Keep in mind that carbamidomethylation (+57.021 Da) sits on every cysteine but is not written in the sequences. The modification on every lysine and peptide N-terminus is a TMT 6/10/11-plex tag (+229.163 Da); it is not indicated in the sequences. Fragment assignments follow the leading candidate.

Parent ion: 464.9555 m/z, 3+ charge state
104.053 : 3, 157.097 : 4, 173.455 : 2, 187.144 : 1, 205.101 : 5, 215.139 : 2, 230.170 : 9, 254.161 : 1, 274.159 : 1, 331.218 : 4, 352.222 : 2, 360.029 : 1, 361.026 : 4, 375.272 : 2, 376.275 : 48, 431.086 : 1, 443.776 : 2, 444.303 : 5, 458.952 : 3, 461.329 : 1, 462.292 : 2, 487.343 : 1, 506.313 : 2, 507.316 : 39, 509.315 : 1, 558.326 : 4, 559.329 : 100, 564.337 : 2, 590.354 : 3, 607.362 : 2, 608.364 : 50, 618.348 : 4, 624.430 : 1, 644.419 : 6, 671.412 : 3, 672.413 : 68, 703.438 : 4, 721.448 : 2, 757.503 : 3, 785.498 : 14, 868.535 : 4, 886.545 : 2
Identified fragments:
376.28: y1 +K
507.32: y2 +M
254.16: y2++
608.36: y3 +T
721.45: y4 +L
331.22: b1 +T
444.30: b2 +L
559.33: b3 +D
672.41: b4 +L
785.50: b5 +L
886.55: b6 +T
590.35: y3-H2O
703.44: y4-H2O
352.22: y4-H2O++
868.54: b6-H2O
644.42: a4
757.50: a5
458.95: parent-H2O+++
187.14: LT-CO internal
215.14: LT internal
104.05: imm(M)
230.17: cleaved tag
First choice: TLDLLTMK
Conf.: high, 99%
PTMs: only the fixed ones; Monoisotopic mass: 1391.8464 Da; Precursor error: -1.2 ppm; Matched intensity: 89%; Protein match: Septin-10 (SEPTIN10, Q9P0V9); Taxon: Homo sapiens; Neutral mass: 1391.845 Da

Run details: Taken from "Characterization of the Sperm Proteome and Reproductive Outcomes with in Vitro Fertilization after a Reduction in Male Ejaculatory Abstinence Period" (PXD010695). Biological source: Homo sapiens. Conditions of this sample: material: sperm from semen; clinical group: normal. Digestion was done with trypsin. Which instrument and fragmentation? Orbitrap Fusion and HCD.